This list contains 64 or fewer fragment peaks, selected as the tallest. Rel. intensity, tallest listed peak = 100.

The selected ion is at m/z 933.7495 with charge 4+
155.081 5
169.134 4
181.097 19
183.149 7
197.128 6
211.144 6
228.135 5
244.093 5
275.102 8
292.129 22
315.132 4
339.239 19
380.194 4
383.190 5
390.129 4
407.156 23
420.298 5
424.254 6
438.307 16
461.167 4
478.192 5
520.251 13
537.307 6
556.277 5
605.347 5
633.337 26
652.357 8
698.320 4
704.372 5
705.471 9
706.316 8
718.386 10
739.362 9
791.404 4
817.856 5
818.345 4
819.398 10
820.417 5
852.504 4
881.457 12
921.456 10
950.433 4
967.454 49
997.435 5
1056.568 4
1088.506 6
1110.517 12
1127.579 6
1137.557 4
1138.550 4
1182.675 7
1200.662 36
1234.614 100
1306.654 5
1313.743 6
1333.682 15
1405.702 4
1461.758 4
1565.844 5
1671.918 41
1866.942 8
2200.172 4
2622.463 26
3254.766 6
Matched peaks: 537.307 y4, 739.362 y6 +SD, 967.454 y8 +PM, 1137.557 y10 +GL, 1234.614 y11 +P, 1333.682 y12 +V, 1461.758 y13 +K, 1671.918 y15 +PL, 2622.463 y24, 3254.766 y30, 292.129 b2 +YQ, 407.156 b3 +D, 478.192 b4 +A, 997.435 b9, 1110.517 b10 +I, 1306.654 b12 +PV, 1405.702 b13 +V, 881.457 b16++ +QID, 950.433 y8-NH3, 275.102 b2-NH3, 390.129 b3-NH3, 461.167 b4-NH3, 1127.579 b21-NH3++, 155.081 int(PG), 169.134 int(PV-CO), 183.149 int(IP-CO), 197.128 int(PV), 211.144 int(IP), 228.135 int(VQ), 244.093 int(QD), 315.132 int(QDA), 339.239 int(PLK), 380.194 int(EHI), 383.190 int(PGVE), 424.254 int(PVVQ), 438.307 int(VPLK), 520.251 int(PGVEH), 633.337 int(PGVEHI)
Potential peptides:
  YQDAPGVEHIPVVQIDLSVPLKVPGLPMSDQYVK (probable, 90%)
PTMs: none | Chemical formula: C171H271N41O50S | Error: +1.2 ppm | Matched intensity: 72% | Cleavages seen: 16 of 33 | Organism: Cricetulus griseus | Observed mass: 3730.969 Da | Stretches of unproven order: Y1-Q2, P5-H9, P11-V12, Q14-D16, L17-V19, P20-L21, G25-L26, P27-M28, S29-D30, Q31-K34

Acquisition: Biological source: Cricetulus griseus. The proteins were cleaved with trypsin. Instrument = Q Exactive HF. Peaks come from MaxQuant's processed lists, in which most multiply charged fragments are given as 1+.